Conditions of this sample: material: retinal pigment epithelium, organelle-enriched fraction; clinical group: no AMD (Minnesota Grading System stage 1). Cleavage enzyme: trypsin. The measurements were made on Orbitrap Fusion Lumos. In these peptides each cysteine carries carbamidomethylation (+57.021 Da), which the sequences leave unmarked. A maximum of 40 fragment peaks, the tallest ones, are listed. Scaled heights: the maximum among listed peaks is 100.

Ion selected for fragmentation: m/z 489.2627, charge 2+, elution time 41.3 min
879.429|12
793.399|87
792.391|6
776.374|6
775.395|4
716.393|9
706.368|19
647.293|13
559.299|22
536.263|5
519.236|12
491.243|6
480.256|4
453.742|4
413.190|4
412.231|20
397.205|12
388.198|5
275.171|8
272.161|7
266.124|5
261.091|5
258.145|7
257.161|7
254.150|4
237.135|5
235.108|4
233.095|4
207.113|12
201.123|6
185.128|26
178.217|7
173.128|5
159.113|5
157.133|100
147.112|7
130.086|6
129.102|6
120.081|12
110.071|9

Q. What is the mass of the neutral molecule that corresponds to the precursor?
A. 976.511 Da, obtained as 2 × (m/z − 1.00728).

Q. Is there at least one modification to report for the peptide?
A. No, none to report.

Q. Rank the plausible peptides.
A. ALSFFHQK 99%

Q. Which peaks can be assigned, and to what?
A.
157.133 a2+
793.399 y6+
185.128 b2+
559.299 y4+
412.231 y3+
706.368 y5+
207.113 internal SF-CO
519.236 internal SFFH
120.081 Imm-F
397.205 y6++
110.071 Imm-H
275.171 y2+
272.161 b3+
257.161 y2-H2O+
258.145 y2-NH3+
147.112 y1+
129.102 y1-H2O+
130.086 y1-NH3+
776.374 y6-NH3+
201.123 internal LS
388.198 y6-H2O++
266.124 internal HQ
173.128 internal LS-CO
254.150 b3-H2O+
453.742 y7++
775.395 y6-H2O+
235.108 internal SF
480.256 parent-H2O++

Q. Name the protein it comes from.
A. Semaphorin-4A (SEMA4A, Q9H3S1), residues 52 to 59.